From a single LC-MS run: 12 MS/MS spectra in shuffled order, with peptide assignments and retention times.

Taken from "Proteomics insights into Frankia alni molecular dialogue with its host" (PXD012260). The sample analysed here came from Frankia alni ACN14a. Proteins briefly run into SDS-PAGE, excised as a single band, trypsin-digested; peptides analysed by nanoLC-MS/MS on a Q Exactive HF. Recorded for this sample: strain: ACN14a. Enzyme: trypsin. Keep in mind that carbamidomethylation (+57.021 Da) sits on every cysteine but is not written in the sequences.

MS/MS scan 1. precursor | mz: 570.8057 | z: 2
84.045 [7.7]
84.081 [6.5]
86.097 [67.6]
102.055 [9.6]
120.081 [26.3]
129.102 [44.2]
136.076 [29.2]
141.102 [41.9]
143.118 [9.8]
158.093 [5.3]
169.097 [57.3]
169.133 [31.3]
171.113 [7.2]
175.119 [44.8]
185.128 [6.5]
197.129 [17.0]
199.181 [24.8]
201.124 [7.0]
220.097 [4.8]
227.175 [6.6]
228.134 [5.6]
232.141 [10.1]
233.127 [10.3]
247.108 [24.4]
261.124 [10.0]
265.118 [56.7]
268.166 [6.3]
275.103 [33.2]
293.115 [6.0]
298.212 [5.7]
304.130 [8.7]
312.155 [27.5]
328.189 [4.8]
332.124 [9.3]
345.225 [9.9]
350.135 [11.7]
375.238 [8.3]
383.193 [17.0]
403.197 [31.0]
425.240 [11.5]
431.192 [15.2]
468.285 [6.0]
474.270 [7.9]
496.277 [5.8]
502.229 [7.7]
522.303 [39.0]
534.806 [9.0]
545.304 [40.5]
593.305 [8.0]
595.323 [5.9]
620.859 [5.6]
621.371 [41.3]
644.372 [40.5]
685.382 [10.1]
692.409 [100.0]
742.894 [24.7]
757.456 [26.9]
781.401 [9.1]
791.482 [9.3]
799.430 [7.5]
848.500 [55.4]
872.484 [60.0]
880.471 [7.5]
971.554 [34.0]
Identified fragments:
175.119  y(1)
375.238  y(3)
522.303  y(4)
621.371  y(5)
692.409  y(6)
791.482  y(7)
848.500  y(8)
293.115  b(2)
350.135  b(3)
158.093  y(1)-NH3
275.103  b(2)-H2O
332.124  b(3)-H2O
431.192  b(4)-H2O
502.229  b(5)-H2O
102.055  a(1)
265.118  a(2)
228.134  GVA internal
84.045  Imm-E-H2O
120.081  Imm-F
136.076  Imm-Y
Possible peptides:
1) EYGVAVFTVR (0.99)
Apparently also in the isolation window: APVDLVAEVAR/2 at m/z 570.32, with b(2) 169.097, b(3) 268.166, y(3) 345.225, b(4) 383.193, y(4) 474.270, b(5) 496.277, y(5) 545.304, y(6) 644.372, y(7) 757.456, y(8) 872.484, y(9) 971.554
RT: 48.6 min

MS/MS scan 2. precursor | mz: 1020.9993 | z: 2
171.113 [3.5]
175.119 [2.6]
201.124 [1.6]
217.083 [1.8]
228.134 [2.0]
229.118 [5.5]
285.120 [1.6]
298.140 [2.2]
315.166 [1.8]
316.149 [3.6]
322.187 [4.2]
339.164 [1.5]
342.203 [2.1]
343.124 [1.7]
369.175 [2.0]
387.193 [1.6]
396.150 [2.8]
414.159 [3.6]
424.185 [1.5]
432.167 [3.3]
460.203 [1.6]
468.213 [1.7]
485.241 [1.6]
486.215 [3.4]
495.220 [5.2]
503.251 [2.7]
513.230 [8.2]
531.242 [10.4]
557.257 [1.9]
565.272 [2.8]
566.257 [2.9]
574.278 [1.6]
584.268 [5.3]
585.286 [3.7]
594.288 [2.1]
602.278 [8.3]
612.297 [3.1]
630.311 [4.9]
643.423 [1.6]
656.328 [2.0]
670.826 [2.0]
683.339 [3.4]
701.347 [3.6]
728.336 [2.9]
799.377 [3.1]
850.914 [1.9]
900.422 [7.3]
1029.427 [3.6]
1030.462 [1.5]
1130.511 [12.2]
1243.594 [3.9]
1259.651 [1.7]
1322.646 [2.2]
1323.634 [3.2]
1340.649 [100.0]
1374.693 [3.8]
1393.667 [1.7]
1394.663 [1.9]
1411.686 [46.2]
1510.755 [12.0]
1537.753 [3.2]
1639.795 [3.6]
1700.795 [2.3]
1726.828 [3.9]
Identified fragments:
175.119  y(1)
322.187  y(2)
565.272  y(4)
728.336  y(5)
799.377  y(6)
900.422  y(7)
1130.511  y(9)
1243.594  y(10)
1340.649  y(11)
670.826  y(11)^2+
1411.686  y(12)
1510.755  y(13)
1639.795  y(14)
1726.828  y(15)
171.113  b(2)
228.134  b(3)
315.166  b(4)
531.242  b(6)
630.311  b(7)
701.347  b(8)
1322.646  y(11)-H2O
1393.667  y(12)-H2O
1394.663  y(12)-NH3
513.230  b(6)-H2O
612.297  b(7)-H2O
683.339  b(8)-H2O
217.083  SE internal
298.140  SEV-H2O internal
316.149  SEV internal
Possible peptides:
1) VAGSSEVAPITETAYNEFR (0.99)
Apparently also in the isolation window: VEIYYDDDASLDVLAGRK/2 at m/z 1021.51, with b(2) 229.118, b(3) 342.203, y(6) 643.423, y(12) 1259.651, y(13) 1374.693, y(14) 1537.753
RT: 51.3 min

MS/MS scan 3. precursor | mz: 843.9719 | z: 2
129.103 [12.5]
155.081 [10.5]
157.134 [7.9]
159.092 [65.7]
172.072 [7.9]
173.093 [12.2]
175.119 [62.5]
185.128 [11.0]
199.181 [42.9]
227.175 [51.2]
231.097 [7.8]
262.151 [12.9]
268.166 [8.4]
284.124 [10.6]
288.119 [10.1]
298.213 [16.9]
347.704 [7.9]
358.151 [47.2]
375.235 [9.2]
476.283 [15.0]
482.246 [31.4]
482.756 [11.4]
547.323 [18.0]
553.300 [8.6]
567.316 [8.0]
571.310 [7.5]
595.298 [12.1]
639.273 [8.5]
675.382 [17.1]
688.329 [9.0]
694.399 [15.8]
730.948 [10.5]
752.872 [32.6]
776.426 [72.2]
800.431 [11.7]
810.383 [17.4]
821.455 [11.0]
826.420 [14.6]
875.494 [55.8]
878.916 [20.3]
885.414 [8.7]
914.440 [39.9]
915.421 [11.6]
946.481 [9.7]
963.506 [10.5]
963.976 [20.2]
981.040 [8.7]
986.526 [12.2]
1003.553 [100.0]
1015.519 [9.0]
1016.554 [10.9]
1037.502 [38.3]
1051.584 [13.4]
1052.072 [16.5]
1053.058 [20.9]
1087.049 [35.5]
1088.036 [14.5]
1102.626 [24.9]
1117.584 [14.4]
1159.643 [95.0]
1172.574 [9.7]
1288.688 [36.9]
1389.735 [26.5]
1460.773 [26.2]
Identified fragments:
175.119  y(1)
262.151  y(2)
375.235  y(3)
476.283  y(4)
547.323  y(5)
675.382  y(6)
776.426  y(7)
875.494  y(8)
1003.553  y(9)
1102.626  y(10)
1159.643  y(11)
1288.688  y(12)
1389.735  y(13)
1460.773  y(14)
227.175  b(2)
298.213  b(3)
986.526  y(9)-NH3
567.316  b(6)-H2O
199.181  a(2)
155.081  AT-H2O internal
157.134  LA-CO internal
173.093  AT internal
185.128  LA internal
231.097  TE internal
288.119  TEG internal
Possible peptides:
1) LLATEGVQVTQATLSR (0.99)
RT: 46.1 min

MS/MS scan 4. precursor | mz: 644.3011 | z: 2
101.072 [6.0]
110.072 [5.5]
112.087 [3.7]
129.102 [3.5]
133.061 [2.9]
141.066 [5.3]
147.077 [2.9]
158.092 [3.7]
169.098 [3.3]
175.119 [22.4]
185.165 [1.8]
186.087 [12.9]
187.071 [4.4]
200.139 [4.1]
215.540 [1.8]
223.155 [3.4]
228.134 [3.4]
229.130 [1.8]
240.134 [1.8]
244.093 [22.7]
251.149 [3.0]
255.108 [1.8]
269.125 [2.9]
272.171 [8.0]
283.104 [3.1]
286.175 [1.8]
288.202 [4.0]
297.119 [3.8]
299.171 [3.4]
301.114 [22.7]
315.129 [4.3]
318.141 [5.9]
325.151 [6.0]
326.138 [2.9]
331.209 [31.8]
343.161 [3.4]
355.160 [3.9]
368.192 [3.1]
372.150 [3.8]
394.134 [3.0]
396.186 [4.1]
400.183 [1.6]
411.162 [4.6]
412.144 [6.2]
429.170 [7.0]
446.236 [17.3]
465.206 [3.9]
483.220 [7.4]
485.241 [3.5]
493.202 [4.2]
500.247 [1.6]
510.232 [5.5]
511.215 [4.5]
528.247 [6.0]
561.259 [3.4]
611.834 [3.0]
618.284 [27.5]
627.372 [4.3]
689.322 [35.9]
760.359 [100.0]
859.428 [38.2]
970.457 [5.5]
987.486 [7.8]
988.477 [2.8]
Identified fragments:
175.119  y(1)
331.209  y(3)
446.236  y(4)
561.259  y(5)
618.284  y(6)
689.322  y(7)
760.359  y(8)
859.428  y(9)
987.486  y(10)
186.087  b(3)
301.114  b(4)
429.170  b(5)
970.457  y(10)-NH3
485.241  y(10)-H2O^2+
283.104  b(4)-H2O
411.162  b(5)-H2O
412.144  b(5)-NH3
510.232  b(6)-H2O
511.215  b(6)-NH3
158.092  a(3)
187.071  AD internal
200.139  QV-CO internal
228.134  QV internal
244.093  DQ internal
299.171  QVA internal
315.129  ADQ internal
343.161  DQV internal
372.150  GADQ internal
101.072  Imm-Q
112.087  Imm-R-NH3
Possible peptides:
1) GGADQVAAGDDGVR (0.99)
RT: 19.6 min

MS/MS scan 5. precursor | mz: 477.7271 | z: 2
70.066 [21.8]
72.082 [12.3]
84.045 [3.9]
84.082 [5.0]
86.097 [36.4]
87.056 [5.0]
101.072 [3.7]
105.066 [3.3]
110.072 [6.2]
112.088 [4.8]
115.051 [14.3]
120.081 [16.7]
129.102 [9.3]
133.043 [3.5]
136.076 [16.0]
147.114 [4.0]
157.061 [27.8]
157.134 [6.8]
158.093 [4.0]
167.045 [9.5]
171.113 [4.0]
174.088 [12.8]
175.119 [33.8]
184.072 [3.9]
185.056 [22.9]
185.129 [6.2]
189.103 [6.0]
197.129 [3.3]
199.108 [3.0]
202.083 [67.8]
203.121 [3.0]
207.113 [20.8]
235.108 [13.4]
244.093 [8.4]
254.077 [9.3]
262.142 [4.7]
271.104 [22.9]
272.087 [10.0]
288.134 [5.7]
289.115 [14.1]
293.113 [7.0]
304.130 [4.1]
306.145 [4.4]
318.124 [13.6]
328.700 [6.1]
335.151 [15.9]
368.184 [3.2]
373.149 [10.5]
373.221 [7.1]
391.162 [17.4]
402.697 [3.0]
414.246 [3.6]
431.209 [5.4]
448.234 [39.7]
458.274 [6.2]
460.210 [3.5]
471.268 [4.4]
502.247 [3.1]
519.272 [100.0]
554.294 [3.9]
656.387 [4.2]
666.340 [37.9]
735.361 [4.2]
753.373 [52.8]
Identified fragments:
175.119  y(1)
335.151  y(2)
448.234  y(3)
519.272  y(4)
666.340  y(5)
753.373  y(6)
202.083  b(2)
289.115  b(3)
158.093  y(1)-NH3
318.124  y(2)-NH3
431.209  y(3)-NH3
502.247  y(4)-NH3
735.361  y(6)-H2O
368.184  y(6)-H2O^2+
184.072  b(2)-H2O
185.056  b(2)-NH3
271.104  b(3)-H2O
272.087  b(3)-NH3
174.088  a(2)
157.134  AL-CO internal
185.129  AL internal
207.113  SF-CO internal
235.108  SF internal
288.134  SFA-H2O internal
306.145  SFA internal
86.097  Imm-L/I
87.056  Imm-N
112.088  Imm-R-NH3
120.081  Imm-F
133.043  Imm-C(cam)
Possible peptides:
1) SNSFALCR (0.99)
RT: 29.0 min

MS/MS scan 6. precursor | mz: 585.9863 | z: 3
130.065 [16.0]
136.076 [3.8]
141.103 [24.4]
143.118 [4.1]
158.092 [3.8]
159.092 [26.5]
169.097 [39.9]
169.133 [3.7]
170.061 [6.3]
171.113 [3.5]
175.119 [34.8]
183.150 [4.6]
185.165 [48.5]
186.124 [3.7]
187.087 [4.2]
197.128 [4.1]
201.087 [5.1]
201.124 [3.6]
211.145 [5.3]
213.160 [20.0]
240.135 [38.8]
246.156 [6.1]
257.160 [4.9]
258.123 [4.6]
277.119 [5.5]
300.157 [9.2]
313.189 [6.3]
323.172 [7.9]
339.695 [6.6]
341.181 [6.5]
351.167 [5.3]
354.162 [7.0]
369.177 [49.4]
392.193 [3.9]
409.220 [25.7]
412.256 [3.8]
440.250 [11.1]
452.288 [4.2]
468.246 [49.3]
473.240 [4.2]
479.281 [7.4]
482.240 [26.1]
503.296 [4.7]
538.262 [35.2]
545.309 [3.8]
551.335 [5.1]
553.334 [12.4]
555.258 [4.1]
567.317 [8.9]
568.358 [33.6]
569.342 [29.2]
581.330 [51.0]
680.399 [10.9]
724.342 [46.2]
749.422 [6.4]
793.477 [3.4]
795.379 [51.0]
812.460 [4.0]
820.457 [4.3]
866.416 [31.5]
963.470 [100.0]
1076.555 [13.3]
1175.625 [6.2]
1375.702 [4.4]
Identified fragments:
175.119  y(1)
246.156  y(2)
409.220  y(3)
538.262  y(4)
724.342  y(5)
795.379  y(6)
866.416  y(7)
963.470  y(8)
482.240  y(8)^2+
1076.555  y(9)
1175.625  y(10)
1375.702  y(12)
213.160  b(2)
452.288  b(5)
581.330  b(6)
680.399  b(7)
793.477  b(8)
158.092  y(1)-NH3
392.193  y(3)-NH3
354.162  y(5)-NH3^2+
185.165  a(2)
553.334  a(6)
141.103  PA-CO internal
169.097  PA internal
183.150  LP-CO internal
201.087  AE internal
211.145  LP internal
240.135  PAA internal
258.123  AW internal
300.157  AEV internal
369.177  PAAE internal
468.246  PAAEV internal
555.258  PAAWE internal
136.076  Imm-Y
159.092  Imm-W
Possible peptides:
1) VLPAAEVLPAAWEYAR (0.99)
RT: 56.9 min

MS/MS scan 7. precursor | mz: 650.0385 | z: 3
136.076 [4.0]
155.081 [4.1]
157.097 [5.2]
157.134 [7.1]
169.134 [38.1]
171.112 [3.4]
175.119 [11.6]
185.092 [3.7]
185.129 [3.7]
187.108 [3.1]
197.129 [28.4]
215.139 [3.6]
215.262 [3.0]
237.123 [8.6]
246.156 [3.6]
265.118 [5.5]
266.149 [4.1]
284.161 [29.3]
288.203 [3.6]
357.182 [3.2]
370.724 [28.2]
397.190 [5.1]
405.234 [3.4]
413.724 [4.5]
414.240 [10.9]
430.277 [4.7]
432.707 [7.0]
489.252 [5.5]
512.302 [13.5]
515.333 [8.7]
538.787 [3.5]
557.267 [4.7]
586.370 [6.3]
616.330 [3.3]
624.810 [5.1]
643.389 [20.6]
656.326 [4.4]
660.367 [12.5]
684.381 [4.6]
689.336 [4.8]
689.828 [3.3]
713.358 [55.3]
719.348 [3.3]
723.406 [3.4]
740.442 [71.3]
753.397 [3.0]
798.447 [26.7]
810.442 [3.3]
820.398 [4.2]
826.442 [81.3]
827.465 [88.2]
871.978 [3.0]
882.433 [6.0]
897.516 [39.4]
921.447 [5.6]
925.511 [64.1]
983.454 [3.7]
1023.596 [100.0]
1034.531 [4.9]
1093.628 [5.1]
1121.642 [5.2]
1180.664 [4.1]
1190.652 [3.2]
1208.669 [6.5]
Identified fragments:
175.119  y(1)
288.203  y(2)
515.333  y(5)
586.370  y(6)
643.389  y(7)
740.442  y(8)
370.724  y(8)^2+
414.240  y(9)^2+
1023.596  y(11)
512.302  y(11)^2+
557.267  b(5)
713.358  b(7)
357.182  b(7)^2+
826.442  b(8)
413.724  b(8)^2+
925.511  b(9)
1121.642  b(11)
1208.669  b(12)
810.442  y(9)-NH3
405.234  y(9)-H2O^2+
1190.652  b(12)-H2O
798.447  a(8)
897.516  a(9)
1180.664  a(12)
155.081  PG internal
157.097  VG internal
169.134  VP-CO internal
171.112  GI internal
185.092  SP internal
187.108  VS internal
197.129  VP internal
266.149  PVS-H2O internal
284.161  PVS internal
Possible peptides:
1) ARAEEVGIVPVSPGAGAVLR (0.99)
RT: 44.1 min

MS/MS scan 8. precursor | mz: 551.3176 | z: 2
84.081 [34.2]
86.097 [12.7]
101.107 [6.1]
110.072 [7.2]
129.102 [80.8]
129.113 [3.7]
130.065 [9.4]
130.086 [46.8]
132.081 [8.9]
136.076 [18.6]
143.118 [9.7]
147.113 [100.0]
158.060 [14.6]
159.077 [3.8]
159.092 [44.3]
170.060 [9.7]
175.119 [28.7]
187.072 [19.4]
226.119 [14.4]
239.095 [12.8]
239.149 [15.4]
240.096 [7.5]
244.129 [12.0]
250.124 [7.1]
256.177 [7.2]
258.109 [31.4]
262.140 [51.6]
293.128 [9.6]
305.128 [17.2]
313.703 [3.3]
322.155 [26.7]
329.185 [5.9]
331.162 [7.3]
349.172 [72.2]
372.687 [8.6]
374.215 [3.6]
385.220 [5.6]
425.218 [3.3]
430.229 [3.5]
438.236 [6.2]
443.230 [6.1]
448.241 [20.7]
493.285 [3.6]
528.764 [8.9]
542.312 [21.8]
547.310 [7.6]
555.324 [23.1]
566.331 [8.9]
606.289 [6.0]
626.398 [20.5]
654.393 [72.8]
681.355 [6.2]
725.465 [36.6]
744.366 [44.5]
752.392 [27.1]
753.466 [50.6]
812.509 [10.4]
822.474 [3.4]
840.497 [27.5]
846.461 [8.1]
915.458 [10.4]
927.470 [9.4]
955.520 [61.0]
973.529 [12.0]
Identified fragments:
147.113  y(1)
262.140  y(2)
349.172  y(3)
448.241  y(4)
547.310  y(5)
846.461  y(8)
256.177  b(2)
385.220  b(3)
555.324  b(5)
654.393  b(6)
753.466  b(7)
840.497  b(8)
955.520  b(9)
129.102  y(1)-H2O
130.086  y(1)-NH3
244.129  y(2)-H2O
331.162  y(3)-H2O
430.229  y(4)-H2O
239.149  b(2)-NH3
425.218  b(4)-NH3
626.398  a(6)
725.465  a(7)
542.312  precursor-H2O^2+
159.077  EG-CO internal
187.072  EG internal
84.081  Imm-K-NH3
86.097  Imm-L/I
101.107  Imm-K
129.113  Imm-R
Possible peptides:
1) VREGLVVSDK (0.99)
Apparently also in the isolation window: WYADKQYK/2 at m/z 551.27, with y(3) 438.236, y(4) 566.331, y(5) 681.355, y(6) 752.392, y(7) 915.458
RT: 19.0 min

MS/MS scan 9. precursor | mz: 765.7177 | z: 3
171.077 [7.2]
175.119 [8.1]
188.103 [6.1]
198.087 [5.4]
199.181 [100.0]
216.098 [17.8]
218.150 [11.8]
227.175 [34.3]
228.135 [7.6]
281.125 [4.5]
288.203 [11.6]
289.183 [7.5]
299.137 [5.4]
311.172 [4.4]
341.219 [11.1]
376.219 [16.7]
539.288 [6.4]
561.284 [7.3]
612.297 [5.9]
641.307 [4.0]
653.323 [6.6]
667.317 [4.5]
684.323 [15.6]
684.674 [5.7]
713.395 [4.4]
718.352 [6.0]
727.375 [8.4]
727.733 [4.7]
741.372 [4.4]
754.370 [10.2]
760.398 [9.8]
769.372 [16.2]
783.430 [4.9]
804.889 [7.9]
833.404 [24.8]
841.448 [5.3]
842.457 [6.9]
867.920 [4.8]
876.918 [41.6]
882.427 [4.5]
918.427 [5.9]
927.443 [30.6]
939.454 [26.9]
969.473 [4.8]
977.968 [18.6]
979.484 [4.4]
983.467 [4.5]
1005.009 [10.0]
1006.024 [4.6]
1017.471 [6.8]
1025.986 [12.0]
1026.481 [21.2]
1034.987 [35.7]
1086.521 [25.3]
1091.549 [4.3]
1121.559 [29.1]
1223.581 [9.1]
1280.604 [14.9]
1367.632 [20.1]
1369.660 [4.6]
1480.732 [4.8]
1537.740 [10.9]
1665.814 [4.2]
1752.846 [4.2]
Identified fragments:
218.150  y(2)
289.183  y(3)
376.219  y(4)
539.288  y(5)
653.323  y(6)
754.370  y(7)
882.427  y(8)
939.454  y(9)
1086.521  y(10)
1223.581  y(11)
612.297  y(11)^2+
1280.604  y(12)
1367.632  y(13)
684.323  y(13)^2+
1480.732  y(14)
1537.740  y(15)
769.372  y(15)^2+
804.889  y(16)^2+
1665.814  y(17)
833.404  y(17)^2+
1752.846  y(18)
876.918  y(18)^2+
927.443  y(19)^2+
977.968  y(20)^2+
1034.987  y(21)^2+
227.175  b(2)
341.219  b(3)
867.920  y(18)-H2O^2+
918.427  y(19)-H2O^2+
1025.986  y(21)-H2O^2+
1026.481  y(21)-NH3^2+
741.372  b(8)-NH3
199.181  a(2)
188.103  NT-CO internal
198.087  NT-H2O internal
216.098  NT internal
228.135  IN internal
Possible peptides:
1) IINTTSGAGLSGHFGQTNYSAAK (0.99)
RT: 34.6 min

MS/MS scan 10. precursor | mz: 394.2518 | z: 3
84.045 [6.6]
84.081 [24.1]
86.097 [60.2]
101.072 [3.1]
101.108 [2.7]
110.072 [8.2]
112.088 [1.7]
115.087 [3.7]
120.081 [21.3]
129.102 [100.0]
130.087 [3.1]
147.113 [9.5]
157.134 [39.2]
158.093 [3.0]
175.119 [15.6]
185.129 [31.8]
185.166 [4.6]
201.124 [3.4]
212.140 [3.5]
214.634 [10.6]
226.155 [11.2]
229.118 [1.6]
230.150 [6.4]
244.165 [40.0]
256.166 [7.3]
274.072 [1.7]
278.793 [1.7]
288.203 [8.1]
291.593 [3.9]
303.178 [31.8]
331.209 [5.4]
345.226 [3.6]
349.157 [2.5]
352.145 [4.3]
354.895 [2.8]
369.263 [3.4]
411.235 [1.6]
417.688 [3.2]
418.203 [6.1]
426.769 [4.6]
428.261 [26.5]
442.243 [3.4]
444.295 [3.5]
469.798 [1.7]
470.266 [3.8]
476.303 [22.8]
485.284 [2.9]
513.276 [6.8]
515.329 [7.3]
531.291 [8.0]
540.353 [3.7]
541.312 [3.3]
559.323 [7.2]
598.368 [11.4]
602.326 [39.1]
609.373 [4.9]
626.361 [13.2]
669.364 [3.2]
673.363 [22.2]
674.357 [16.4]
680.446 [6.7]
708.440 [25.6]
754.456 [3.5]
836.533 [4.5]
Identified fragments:
147.113  y(1)
244.165  y(2)
426.769  y(7)^2+
476.303  y(8)^2+
540.353  y(9)^2+
230.150  b(2)
129.102  y(1)-H2O
130.087  y(1)-NH3
226.155  y(2)-H2O
212.140  b(2)-H2O
369.263  VIR internal
84.045  Imm-E-H2O
84.081  Imm-K-NH3
86.097  Imm-L/I
101.108  Imm-K
112.088  Imm-R-NH3
Possible peptides:
1) TKVIRLPEPK (0.99)
Apparently also in the isolation window: LAALDQR/2 at m/z 393.73, with y(1) 175.119, b(2) 185.129, b(3) 256.166, y(2) 303.178, y(3) 418.203, y(4) 531.291, y(5) 602.326, y(6) 673.363
RT: 22.1 min

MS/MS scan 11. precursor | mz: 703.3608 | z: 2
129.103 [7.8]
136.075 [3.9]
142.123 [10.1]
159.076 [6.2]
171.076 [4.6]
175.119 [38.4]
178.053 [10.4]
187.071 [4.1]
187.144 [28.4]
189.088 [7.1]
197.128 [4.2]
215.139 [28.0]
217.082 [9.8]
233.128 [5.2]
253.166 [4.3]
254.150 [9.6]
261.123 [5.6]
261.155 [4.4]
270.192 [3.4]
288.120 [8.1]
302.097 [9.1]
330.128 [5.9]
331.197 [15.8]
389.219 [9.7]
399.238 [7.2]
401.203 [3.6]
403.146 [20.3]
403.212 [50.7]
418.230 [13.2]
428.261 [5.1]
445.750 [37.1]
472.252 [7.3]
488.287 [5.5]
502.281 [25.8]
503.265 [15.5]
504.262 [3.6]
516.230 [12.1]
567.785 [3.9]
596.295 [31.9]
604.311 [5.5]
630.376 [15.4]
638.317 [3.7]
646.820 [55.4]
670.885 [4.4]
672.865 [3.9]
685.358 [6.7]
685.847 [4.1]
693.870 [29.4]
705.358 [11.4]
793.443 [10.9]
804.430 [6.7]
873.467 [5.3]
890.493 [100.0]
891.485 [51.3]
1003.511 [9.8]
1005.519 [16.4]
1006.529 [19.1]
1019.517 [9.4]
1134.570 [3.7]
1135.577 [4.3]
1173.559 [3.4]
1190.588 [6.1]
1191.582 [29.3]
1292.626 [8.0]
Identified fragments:
175.119  y(1)
403.212  y(3)
502.281  y(4)
630.376  y(5)
793.443  y(6)
890.493  y(7)
445.750  y(7)^2+
1005.519  y(8)
503.265  y(8)^2+
1134.570  y(9)
567.785  y(9)^2+
1191.582  y(10)
596.295  y(10)^2+
1292.626  y(11)
646.820  y(11)^2+
215.139  b(2)
401.203  b(4)
516.230  b(5)
1003.511  b(9)
873.467  y(7)-NH3
197.128  b(2)-H2O
254.150  b(3)-H2O
187.144  a(2)
159.076  TG internal
187.071  GE internal
233.128  PY-CO internal
261.123  PY internal
288.120  TGE internal
302.097  GED internal
389.219  PYK internal
403.146  TGED internal
488.287  PYKV internal
136.075  Imm-Y
1006.529  y(8) isotope
1135.577  y(9) isotope
Possible peptides:
1) ITGEDPYKVPMR (0.99)
RT: 29.4 min

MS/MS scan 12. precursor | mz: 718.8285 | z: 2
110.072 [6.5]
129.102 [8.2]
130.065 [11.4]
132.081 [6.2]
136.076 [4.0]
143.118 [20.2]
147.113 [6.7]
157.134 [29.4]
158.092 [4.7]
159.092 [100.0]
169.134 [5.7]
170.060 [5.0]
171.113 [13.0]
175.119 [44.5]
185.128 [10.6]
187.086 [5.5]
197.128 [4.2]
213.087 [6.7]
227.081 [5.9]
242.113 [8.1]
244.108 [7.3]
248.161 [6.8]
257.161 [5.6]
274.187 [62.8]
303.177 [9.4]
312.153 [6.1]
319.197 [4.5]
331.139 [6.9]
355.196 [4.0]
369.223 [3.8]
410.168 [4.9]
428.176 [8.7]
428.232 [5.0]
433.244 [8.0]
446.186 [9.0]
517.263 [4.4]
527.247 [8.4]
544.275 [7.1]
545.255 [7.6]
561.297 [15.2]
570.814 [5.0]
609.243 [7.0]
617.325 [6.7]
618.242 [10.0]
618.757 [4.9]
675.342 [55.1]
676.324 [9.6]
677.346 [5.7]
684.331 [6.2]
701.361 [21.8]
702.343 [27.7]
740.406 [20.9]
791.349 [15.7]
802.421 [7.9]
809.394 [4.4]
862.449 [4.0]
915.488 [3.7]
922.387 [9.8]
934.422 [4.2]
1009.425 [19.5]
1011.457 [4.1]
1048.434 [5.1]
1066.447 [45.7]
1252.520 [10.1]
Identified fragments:
147.113  y(1)
248.161  y(2)
319.197  y(3)
433.244  y(4)
561.297  y(5)
676.324  y(6)
791.349  y(7)
922.387  y(8)
1009.425  y(9)
1066.447  y(10)
1252.520  y(11)
185.128  b(2)
428.232  b(4)
129.102  y(1)-H2O
544.275  y(5)-NH3
1048.434  y(10)-H2O
618.242  y(11)-NH3^2+
157.134  a(2)
331.139  WGS internal
159.092  Imm-W
Possible peptides:
1) ALWGSMDDQNATK (0.99)
RT: 39.9 min